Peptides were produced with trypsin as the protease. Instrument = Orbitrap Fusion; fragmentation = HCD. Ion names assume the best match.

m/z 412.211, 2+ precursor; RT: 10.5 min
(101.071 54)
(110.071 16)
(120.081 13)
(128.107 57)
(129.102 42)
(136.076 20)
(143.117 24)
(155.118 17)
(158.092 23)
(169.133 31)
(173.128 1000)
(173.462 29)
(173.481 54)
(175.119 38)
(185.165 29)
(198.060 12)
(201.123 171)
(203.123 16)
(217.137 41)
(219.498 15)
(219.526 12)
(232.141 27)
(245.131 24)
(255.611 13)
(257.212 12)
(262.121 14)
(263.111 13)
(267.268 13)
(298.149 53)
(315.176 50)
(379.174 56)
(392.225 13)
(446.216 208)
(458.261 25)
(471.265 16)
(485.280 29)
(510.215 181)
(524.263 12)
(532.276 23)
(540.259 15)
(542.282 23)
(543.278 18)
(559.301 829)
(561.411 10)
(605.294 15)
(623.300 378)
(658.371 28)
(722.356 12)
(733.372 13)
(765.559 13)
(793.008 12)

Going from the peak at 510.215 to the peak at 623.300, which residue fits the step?
Gap: 113.085 | Match: leucine or isoleucine (L/I) | Residue mass: 113.084

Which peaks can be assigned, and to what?
173.128 (a2); 559.301 (y5-CH4SO); 623.300 (y5); 446.216 (y4-CH4SO); 510.215 (y4); 201.123 (b2); 379.174 (y3); 315.176 (y3-CH4SO); 217.137 (LM-CO internal); 175.119 (y1); 658.371 (y6-CH4SO); 232.141 (y2); 245.131 (LM internal); 158.092 (y1-NH3); 255.611 (y4^2+)

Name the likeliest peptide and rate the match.
TVLMM[+15.9949]GR
Estimated probability: 98%
Lower-ranked matches: none found

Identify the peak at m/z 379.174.
m/z 379.174 is labelled y3, which refers to the last 3 residues (MGR), charge 1+.

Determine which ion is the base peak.
Ion a2 is the peak at m/z 173.128: the first 2 residues (TV), charge 1+, minus CO.

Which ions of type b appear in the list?
b2.

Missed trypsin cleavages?
Count: 0.